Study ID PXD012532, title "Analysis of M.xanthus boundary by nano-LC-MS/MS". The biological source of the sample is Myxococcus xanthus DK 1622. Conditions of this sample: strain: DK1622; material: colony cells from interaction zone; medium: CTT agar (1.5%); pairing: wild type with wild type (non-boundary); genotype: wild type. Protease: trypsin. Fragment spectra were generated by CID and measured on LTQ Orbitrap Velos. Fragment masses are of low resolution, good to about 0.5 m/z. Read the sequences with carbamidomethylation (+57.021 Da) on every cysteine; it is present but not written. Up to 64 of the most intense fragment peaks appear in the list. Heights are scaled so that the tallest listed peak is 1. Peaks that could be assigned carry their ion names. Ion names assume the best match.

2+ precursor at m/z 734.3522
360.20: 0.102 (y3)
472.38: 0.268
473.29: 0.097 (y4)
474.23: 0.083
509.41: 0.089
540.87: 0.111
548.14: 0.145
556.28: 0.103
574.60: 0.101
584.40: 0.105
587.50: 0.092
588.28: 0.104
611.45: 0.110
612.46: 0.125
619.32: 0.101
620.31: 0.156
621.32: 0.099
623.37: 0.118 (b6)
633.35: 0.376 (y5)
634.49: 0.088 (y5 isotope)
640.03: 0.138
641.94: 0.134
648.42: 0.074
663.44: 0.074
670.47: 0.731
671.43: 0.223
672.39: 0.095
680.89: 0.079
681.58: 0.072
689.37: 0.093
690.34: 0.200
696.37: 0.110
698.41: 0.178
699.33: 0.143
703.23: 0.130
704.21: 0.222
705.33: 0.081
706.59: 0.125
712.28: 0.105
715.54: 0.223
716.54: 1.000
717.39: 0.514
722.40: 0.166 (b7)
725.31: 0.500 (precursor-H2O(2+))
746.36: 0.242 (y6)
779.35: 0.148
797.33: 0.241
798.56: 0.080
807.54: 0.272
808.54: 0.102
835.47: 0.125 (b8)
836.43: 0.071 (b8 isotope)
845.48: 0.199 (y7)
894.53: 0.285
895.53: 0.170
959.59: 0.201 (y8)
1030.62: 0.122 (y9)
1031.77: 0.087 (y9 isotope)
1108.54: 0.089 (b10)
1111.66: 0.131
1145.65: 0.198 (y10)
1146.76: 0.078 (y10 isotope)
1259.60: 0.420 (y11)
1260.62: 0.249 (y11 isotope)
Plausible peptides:
#1 AHNDANVLCLGQR (probable, 90%)
Intensity explained: 31% | Backbone bonds with an ion: 9 of 12 | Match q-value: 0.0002 | Protein match: Ribose 5-phosphate isomerase B (rpiB, Q1D344) | Location: 97-109 | Organism: Myxococcus xanthus | Order not shown by the fragments: A1-H2, G11-R13